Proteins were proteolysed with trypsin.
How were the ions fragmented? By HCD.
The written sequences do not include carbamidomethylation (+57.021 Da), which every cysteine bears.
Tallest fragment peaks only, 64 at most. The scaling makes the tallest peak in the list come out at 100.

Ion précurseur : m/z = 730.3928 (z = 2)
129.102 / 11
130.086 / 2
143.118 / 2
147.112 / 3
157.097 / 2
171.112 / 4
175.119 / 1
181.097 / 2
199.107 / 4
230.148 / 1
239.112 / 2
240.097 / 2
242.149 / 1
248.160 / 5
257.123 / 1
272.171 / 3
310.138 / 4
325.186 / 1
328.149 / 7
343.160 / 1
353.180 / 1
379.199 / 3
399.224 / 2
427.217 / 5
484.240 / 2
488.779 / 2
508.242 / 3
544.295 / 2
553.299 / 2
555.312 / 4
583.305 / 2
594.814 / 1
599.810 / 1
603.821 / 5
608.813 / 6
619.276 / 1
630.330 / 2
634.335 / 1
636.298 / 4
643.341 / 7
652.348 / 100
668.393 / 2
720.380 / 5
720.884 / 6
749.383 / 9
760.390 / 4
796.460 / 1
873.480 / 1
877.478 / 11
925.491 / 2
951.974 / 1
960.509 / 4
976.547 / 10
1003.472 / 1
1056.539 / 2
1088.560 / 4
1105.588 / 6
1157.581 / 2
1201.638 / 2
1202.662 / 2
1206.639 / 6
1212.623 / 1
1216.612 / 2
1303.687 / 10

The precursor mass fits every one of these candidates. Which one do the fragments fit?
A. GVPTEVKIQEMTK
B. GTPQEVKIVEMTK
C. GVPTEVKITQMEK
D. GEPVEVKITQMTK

Choice A (GVPTEVKIQEMTK).

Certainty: 99%
Peak identities: 147.112: y1 +K, 248.160: y2 +T, 379.199: y3 +M, 508.242: y4 +E, 636.298: y5 +Q, 749.383: y6 +I, 877.478: y7 +K, 976.547: y8 +V, 488.779: y8++, 1105.588: y9 +E, 553.299: y9++, 1206.639: y10 +T, 603.821: y10++, 1303.687: y11 +P, 652.348: y11++, 157.097: b2 +GV, 484.240: b5 +PTE, 583.305: b6 +V, 1212.623: b11, 130.086: y1-NH3, 230.148: y2-H2O, 619.276: y5-NH3, 1088.560: y9-NH3, 544.295: y9-H2O++, 594.814: y10-H2O++, 643.341: y11-H2O++, 129.102: a2, 555.312: a6, 171.112: int. PT-CO, 181.097: int. PT-H2O, 199.107: int. PT, 242.149: int. IQ, 310.138: int. PTE-H2O, 328.149: int. PTE, 427.217: int. VPTE, 668.393: int. PTEVKI